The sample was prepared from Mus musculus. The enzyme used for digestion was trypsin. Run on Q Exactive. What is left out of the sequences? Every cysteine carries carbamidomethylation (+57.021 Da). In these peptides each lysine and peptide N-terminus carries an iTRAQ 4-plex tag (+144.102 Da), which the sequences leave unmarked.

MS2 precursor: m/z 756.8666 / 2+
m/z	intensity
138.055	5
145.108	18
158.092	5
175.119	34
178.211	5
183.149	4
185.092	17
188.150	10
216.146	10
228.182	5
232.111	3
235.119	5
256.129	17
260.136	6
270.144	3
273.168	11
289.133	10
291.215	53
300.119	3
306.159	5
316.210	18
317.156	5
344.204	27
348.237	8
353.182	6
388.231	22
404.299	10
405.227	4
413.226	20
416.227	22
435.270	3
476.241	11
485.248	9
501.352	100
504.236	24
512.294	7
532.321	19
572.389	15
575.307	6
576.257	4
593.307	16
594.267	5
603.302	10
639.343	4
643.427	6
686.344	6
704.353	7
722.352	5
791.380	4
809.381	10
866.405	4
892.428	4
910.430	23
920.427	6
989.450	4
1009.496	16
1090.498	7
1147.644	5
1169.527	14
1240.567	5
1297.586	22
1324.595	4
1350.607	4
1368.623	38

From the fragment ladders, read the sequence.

The precursor has m/z 756.8666 and charge 2+, which gives a neutral mass of 1511.719 Da.

The y ions, taken from the C-terminus, build up from water plus a proton (19.018):
y1 175.119: +156.101 = R
y2 306.159: +131.040 = M
y3 405.227: +99.068 = V
y5 593.307: +188.080 = perhaps G + M, or S + T (order unknown)
y6 722.352: +129.045 = E
y7 809.381: +87.029 = S
y8 910.430: +101.049 = T
y9 1009.496: +99.066 = V
y10 1169.527: +160.031 = C(+57.02)
y11 1240.567: +71.040 = A
y12 1297.586: +57.019 = G
Subtracting the last y ion from MH+: 215.14 = A with the terminal +144.10

The b series is read from the N-terminus and starts from a proton (1.007):
b1 216.146: +215.139 = A with the terminal +144.10
b2 273.168: +57.022 = G
b3 344.204: +71.036 = A
b4 504.236: +160.032 = C(+57.02)
b5 603.302: +99.066 = V
b6 704.353: +101.051 = T
b7 791.380: +87.027 = S
b8 920.427: +129.047 = E

So far the sequence reads AGACVTSE[188.080]VMR, with masses in place of the unread parts.

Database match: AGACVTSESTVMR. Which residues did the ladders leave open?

188.080: ST, 188.080 by calculation
The peptide's calculated mass is 1511.719 Da.

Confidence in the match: 99%
Ion assignments: intact tag (145.108), y1-17 (158.092), y1 (175.119), a1 (188.150), b1 (216.146), b2 (273.168), y2-17 (289.133), y2 (306.159), a3 (316.210), b3 (344.204), y3 (405.227), a4 (476.241), b4 (504.236), a5 (575.307), y10-18^2 (576.257), y5 (593.307), b5 (603.302), b6-18 (686.344), b6 (704.353), y6 (722.352), b7 (791.380), y7 (809.381), a8 (892.428), y8 (910.430), b8 (920.427), b9-18 (989.450), y9 (1009.496), b10-18 (1090.498), y10 (1169.527), y11 (1240.567), y12 (1297.586)